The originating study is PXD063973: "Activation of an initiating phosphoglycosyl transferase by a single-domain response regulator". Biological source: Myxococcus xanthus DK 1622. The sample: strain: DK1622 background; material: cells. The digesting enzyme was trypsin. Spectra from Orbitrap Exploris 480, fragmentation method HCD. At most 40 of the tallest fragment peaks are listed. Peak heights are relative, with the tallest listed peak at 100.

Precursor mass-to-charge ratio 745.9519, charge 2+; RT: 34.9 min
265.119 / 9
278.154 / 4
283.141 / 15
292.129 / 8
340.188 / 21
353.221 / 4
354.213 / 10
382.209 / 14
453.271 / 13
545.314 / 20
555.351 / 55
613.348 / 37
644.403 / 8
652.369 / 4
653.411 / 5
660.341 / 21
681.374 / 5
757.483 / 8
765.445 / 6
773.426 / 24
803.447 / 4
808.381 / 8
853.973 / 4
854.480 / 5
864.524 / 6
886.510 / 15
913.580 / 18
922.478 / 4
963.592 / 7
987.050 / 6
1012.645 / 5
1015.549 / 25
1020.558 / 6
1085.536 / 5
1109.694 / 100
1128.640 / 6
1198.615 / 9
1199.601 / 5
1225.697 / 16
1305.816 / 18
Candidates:
1. GQPVPVGVIGELVVK 99%
Modifications: none | Elemental formula: C69H119N17O19 | Monoisotopic mass: 1489.8868 Da | Precursor mass error: +1.6 ppm | Explained intensity: 50% | Backbone bonds with an ion: 7 of 14 | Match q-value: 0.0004 | Taxon: Myxococcus xanthus | Neutral mass: 1489.889 Da | Residues the ladder does not order: G1-Q2, G7-V8, G10-K15
What each peak is:
265.119 / 9 "n/a"
278.154 / 4 "n/a"
283.141 / 15 "b3"
292.129 / 8 "n/a"
340.188 / 21 "n/a"
353.221 / 4 "internal-VPVG"
354.213 / 10 "a4"
382.209 / 14 "b4"
453.271 / 13 "n/a"
545.314 / 20 "n/a"
555.351 / 55 "y11^2"
613.348 / 37 "n/a"
644.403 / 8 "y6"
652.369 / 4 "n/a"
653.411 / 5 "y13^2"
660.341 / 21 "n/a"
681.374 / 5 "n/a"
757.483 / 8 "y7"
765.445 / 6 "n/a"
773.426 / 24 "n/a"
803.447 / 4 "n/a"
808.381 / 8 "n/a"
853.973 / 4 "n/a"
854.480 / 5 "n/a"
864.524 / 6 "n/a"
886.510 / 15 "b10-H2O"
913.580 / 18 "y9"
922.478 / 4 "n/a"
963.592 / 7 "n/a"
987.050 / 6 "n/a"
1012.645 / 5 "y10"
1015.549 / 25 "n/a"
1020.558 / 6 "n/a"
1085.536 / 5 "n/a"
1109.694 / 100 "y11"
1128.640 / 6 "b12-H2O"
1198.615 / 9 "n/a"
1199.601 / 5 "n/a"
1225.697 / 16 "n/a"
1305.816 / 18 "y13"